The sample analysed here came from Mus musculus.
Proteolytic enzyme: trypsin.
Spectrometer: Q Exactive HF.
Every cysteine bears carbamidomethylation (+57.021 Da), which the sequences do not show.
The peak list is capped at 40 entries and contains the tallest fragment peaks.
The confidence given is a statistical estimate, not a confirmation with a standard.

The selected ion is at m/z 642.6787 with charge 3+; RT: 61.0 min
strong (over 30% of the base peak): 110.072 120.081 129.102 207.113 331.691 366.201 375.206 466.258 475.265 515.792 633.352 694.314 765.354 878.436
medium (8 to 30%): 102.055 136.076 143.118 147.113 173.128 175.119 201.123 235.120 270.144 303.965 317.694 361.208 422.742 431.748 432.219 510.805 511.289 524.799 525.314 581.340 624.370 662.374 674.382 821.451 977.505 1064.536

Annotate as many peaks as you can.
466.26: b(9)-18^2 | 765.35: y(6) | 110.07: H immonium | 878.44: y(7) | 375.21: b(7)^2 | 515.79: b(10)-18^2 | 694.31: y(5) | 475.27: b(9)^2 | 366.20: b(7)-18^2 | 120.08: F immonium | 331.69: b(6)^2 | 524.80: b(10)^2 | 175.12: y(1) | 432.22: y(3) | 431.75: b(8)^2 | 102.06: E immonium | 1064.54: y(9) | 422.74: b(8)-18^2 | 525.31: b(5) | 662.37: b(6) | 201.12: SL internal | 581.34: b(11)^2 | 977.51: y(8) | 173.13: SL-28 internal

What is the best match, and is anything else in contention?
SARPLHSLSVLAFDQER
Match confidence: confident, 99%

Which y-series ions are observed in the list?
y1, y3, y5, y6, y7, y8 and y9.

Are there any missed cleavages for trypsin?
Missed cleavages: none.